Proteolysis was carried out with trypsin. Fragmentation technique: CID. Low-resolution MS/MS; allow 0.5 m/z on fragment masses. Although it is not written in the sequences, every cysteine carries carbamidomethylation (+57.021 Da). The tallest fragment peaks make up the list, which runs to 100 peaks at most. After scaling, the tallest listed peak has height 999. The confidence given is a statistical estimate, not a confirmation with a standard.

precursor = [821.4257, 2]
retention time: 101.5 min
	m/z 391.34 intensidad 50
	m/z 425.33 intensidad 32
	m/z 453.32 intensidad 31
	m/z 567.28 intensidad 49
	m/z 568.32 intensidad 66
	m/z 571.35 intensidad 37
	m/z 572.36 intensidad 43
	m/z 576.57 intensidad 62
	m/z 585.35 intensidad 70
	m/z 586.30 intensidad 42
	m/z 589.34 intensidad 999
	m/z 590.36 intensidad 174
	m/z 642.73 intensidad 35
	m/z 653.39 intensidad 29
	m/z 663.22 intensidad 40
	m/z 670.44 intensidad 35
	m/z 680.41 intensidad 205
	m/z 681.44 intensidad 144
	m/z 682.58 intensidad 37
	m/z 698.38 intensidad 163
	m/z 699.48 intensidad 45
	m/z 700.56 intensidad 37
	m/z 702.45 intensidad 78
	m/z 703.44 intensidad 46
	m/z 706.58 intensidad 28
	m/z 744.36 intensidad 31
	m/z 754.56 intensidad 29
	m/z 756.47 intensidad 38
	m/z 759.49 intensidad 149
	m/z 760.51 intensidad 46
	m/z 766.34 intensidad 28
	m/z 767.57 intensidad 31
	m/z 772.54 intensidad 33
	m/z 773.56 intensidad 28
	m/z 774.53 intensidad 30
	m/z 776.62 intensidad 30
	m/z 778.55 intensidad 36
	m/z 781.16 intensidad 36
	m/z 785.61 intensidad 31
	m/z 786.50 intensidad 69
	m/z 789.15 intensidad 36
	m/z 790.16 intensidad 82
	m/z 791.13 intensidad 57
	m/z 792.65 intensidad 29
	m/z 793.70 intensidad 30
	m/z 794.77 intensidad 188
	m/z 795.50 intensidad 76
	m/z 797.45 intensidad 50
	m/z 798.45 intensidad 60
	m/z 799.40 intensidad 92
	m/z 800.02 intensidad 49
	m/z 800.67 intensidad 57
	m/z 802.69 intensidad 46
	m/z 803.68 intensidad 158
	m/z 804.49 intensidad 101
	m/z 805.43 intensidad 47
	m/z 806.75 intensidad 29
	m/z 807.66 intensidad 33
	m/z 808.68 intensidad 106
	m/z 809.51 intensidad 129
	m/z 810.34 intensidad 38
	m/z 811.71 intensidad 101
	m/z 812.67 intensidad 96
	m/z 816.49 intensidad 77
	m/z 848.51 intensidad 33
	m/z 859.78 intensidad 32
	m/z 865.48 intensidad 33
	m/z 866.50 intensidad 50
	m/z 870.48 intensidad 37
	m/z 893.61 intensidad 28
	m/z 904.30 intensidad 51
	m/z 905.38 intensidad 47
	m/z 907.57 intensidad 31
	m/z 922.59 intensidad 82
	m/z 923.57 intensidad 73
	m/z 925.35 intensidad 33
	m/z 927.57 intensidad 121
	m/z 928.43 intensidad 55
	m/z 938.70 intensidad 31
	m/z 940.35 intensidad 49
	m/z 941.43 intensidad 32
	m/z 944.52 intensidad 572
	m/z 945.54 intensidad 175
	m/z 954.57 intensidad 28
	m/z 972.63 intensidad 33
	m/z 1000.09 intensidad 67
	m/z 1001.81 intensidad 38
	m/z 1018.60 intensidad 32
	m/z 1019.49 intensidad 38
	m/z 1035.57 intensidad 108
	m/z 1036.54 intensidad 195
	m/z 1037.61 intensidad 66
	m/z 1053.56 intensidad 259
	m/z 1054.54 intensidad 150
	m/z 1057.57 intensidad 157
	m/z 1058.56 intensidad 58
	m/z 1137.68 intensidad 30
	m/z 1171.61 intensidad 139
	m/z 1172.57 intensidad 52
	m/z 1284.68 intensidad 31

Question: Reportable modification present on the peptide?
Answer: No modifications to list.

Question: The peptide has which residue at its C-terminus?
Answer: Arginine (R).

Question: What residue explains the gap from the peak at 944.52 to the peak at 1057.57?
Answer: The peaks are 113.05 apart, matching leucine or isoleucine (L/I) with residue mass 113.08.

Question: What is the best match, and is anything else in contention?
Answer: ELDLNIQGGLPTSER
ID confidence: firm

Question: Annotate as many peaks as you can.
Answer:
391.34	y3
453.32	b4-H2O
567.28	b5-H2O
568.32	b5-NH3
585.35	b5
589.34	y5
590.36	y5 13C
670.44	a6
680.41	b6-H2O
698.38	b6
699.48	b6 13C
702.45	y6
703.44	y6 13C
759.49	y7
760.51	y7 13C
799.40	y8-NH3
816.49	y8
865.48	b8-H2O
866.50	b8-NH3
944.52	y9
945.54	y9 13C
1035.57	b10-H2O
1036.54	b10-NH3
1037.61	b10-NH3 13C
1053.56	b10
1054.54	b10 13C
1057.57	y10
1058.56	y10 13C
1171.61	y11
1172.57	y11 13C
1284.68	y12

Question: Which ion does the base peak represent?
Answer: That peak, m/z 589.34, is y5: the last 5 residues (PTSER), charge 1+.

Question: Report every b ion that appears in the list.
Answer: b5, b6 and b10.